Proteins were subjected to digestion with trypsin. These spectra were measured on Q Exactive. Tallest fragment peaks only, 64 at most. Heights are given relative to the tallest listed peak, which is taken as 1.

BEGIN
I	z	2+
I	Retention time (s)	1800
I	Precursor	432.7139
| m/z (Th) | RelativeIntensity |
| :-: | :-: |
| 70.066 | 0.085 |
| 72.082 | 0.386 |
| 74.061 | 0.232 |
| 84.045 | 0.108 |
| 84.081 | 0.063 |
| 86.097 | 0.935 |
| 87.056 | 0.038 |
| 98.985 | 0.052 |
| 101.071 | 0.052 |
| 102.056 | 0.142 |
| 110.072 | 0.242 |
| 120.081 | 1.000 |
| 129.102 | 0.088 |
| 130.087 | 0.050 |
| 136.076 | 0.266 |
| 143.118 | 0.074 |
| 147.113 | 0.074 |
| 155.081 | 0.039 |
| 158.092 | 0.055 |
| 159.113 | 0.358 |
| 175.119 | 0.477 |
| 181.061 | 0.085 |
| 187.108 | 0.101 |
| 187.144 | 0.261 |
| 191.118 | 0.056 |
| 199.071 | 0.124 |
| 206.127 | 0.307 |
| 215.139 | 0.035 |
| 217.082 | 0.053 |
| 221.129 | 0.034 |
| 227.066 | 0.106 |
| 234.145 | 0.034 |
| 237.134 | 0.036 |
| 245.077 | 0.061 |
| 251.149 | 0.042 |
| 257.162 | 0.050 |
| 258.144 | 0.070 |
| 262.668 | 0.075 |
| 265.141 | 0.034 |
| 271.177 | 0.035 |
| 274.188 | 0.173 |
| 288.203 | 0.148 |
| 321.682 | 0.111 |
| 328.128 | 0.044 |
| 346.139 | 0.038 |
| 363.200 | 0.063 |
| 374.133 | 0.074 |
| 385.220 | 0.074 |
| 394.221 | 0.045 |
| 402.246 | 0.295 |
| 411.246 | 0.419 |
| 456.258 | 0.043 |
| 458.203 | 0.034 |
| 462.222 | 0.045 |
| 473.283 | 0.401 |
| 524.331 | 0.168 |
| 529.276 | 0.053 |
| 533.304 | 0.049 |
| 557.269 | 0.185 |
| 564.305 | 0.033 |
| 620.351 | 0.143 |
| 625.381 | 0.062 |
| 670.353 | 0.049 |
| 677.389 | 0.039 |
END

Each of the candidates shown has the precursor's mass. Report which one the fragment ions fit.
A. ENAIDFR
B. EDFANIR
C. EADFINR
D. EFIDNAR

B, that is, EDFANIR. Per candidate, the matched b and y ions number 1 for A, 6 for B, 2 for C and 1 for D.

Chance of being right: 99%
Peak assignments: E-H2O immonium = 84.045 | L/I immonium = 86.097 | N immonium = 87.056 | a1 = 102.056 | F immonium = 120.081 | y1-NH3 = 158.092 | y1 = 175.119 | a2 = 217.082 | b2-H2O = 227.066 | b2 = 245.077 | y2-NH3 = 271.177 | y2 = 288.203 | b3-H2O = 374.133 | y3-NH3 = 385.220 | y3 = 402.246 | y4-NH3 = 456.258 | y4 = 473.283 | y5 = 620.351